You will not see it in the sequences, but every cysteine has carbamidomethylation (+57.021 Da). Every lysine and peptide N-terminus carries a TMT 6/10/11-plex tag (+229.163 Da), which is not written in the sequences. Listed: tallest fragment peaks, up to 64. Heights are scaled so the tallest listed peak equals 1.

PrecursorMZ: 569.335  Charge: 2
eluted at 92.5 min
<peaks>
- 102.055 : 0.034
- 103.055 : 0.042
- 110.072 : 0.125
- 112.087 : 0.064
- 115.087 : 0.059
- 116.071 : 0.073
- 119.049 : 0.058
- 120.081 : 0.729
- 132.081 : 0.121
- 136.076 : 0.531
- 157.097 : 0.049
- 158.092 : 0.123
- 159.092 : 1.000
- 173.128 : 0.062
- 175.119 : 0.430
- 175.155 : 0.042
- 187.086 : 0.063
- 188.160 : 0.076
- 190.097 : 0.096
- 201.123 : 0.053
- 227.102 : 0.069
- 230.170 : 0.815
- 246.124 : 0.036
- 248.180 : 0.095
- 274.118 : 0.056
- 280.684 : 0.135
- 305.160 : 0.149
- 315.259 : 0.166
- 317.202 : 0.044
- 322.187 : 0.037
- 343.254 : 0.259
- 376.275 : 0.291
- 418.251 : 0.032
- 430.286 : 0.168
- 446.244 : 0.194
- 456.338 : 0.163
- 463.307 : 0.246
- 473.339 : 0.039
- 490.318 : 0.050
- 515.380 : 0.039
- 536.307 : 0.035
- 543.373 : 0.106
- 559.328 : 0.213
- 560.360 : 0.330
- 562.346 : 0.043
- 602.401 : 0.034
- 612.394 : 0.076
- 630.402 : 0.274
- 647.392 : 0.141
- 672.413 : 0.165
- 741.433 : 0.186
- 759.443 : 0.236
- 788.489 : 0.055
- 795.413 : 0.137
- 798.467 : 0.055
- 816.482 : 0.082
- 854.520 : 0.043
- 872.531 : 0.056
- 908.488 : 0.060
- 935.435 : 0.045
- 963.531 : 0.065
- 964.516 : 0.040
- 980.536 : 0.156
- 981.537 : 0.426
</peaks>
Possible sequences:
1. ISLSWFR | 0.99
Calculated mass: 1136.6545 Da | Backbone bonds with an ion: 6 of 6 | Measured neutral mass: 1136.655 Da | Peptide ends: one end was not made by the enzyme
Annotated peaks: 112.087 is imm. R-NH3; 120.081 is imm. F; 158.092 is y1-NH3; 159.092 is imm. W; 175.119 is y1; 230.170 is tag ion; 305.160 is y2-NH3; 315.259 is a1; 322.187 is y2; 343.254 is b1; 430.286 is b2; 515.380 is a3; 543.373 is b3; 612.394 is b4-H2O; 630.402 is b4; 788.489 is a5; 795.413 is y6; 798.467 is b5-H2O; 816.482 is b5

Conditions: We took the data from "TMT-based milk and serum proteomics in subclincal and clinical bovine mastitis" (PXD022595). Sample: Bos taurus. Digestion enzyme: trypsin. Analysis was carried out on Q Exactive.